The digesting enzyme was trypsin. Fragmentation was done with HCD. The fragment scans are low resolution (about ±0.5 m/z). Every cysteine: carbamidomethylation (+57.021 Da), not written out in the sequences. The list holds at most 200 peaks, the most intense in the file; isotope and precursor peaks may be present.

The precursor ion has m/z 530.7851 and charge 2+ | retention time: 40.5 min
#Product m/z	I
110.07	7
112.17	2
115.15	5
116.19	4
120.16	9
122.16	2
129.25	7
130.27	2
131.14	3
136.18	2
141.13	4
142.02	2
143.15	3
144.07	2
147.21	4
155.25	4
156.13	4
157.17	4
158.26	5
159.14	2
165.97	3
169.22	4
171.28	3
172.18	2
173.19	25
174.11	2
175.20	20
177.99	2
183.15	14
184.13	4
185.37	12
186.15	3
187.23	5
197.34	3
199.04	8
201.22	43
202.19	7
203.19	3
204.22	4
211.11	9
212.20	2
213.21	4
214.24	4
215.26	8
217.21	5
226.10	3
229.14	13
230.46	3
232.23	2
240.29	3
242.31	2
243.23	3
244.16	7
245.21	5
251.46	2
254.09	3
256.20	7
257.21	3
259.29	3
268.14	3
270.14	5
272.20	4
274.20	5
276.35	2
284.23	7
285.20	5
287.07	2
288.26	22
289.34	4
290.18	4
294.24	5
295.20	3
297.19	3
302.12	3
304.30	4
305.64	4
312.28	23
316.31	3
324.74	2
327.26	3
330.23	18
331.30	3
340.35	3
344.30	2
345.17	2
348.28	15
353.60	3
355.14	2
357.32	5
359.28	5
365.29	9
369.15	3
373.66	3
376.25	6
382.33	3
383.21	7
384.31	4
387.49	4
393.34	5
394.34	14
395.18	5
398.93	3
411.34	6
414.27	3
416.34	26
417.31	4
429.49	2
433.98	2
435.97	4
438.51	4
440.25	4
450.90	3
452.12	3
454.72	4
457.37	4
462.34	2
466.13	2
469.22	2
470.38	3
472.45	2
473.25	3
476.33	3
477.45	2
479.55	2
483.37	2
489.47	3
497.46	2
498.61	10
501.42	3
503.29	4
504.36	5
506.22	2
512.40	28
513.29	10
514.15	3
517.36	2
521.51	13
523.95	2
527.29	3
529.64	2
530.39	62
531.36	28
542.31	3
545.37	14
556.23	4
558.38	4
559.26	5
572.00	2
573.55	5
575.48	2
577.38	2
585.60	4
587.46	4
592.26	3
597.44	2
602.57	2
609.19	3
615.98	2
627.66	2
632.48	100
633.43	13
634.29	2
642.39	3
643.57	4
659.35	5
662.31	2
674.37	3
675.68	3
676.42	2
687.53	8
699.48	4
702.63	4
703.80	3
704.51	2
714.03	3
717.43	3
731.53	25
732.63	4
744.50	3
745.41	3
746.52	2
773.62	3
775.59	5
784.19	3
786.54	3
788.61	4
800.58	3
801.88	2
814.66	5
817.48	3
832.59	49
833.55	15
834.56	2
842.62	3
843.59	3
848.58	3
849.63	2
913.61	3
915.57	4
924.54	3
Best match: EVTVSEGALR
ID confidence: secure, 99%
Alternatives: none
Mods: none
Elemental formula: C44H77N13O17
Theoretical neutral mass: 1059.5560 Da
Bond coverage: 8 of 9
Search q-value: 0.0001
Taxon: Deinococcus radiodurans
Neutral mass: 1059.556 Da
Residues whose order the peaks leave open: E1-V2
What each peak is:
175.20: y1
288.26: y2
359.28: y3
416.34: y4
545.37: y5
632.48: y6
731.53: y7
832.59: y8
229.14: b2
330.23: b3
211.11: b2-18
312.28: b3-18
411.34: b4-18
201.22: a2
417.31: y4 iso1
633.43: y6 iso1
732.63: y7 iso1
833.55: y8 iso1